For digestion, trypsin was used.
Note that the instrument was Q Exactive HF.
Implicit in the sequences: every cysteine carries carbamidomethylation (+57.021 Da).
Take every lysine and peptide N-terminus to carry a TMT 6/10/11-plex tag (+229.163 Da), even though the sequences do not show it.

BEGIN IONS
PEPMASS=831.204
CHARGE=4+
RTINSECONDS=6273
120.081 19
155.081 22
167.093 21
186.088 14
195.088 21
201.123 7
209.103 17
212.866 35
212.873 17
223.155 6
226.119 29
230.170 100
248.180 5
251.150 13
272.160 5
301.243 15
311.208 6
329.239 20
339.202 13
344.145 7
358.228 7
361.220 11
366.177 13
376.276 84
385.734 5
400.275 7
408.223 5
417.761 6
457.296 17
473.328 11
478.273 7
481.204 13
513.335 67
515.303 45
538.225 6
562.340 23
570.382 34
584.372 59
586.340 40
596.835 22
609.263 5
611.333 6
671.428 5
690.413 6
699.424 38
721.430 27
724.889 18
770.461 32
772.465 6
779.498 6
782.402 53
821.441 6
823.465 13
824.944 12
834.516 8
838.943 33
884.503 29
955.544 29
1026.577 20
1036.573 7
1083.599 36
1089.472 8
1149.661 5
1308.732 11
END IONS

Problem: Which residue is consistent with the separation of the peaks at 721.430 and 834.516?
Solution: The residue matching the gap of 113.086 is leucine or isoleucine (L/I), residue mass 113.084.

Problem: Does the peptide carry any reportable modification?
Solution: No, nothing to report.

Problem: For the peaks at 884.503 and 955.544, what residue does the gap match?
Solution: Gap: 71.041 | Match: alanine (A) | Residue mass: 71.037

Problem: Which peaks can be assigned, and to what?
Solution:
376.28	y1
513.34	y2
584.37	y3
721.43	y4
361.22	y4^2
834.52	y5
417.76	y5^2
1036.57	y7
1149.66	y8
823.47	y14^2
329.24	b1
400.28	b2
515.30	b3
586.34	b4
699.42	b5
770.46	b6
884.50	b7
955.54	b8
1026.58	b9
1083.60	b10
724.89	b13^2
782.40	b14^2
838.94	b15^2
301.24	a1
671.43	a5
155.08	internal PG
167.09	internal GH-CO
186.09	internal AN
195.09	internal GH
201.12	internal LS
209.10	internal HA
223.16	internal HL-CO
226.12	internal PGA
251.15	internal HL
272.16	internal ALS
339.20	internal LPGA
344.15	internal LDD
366.18	internal HLD
481.20	internal HLDD
230.17	whole tag

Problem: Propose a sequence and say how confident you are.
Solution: VADALANAAGHLDDLPGALSALSDLHAHK
Assignment confidence: 0.99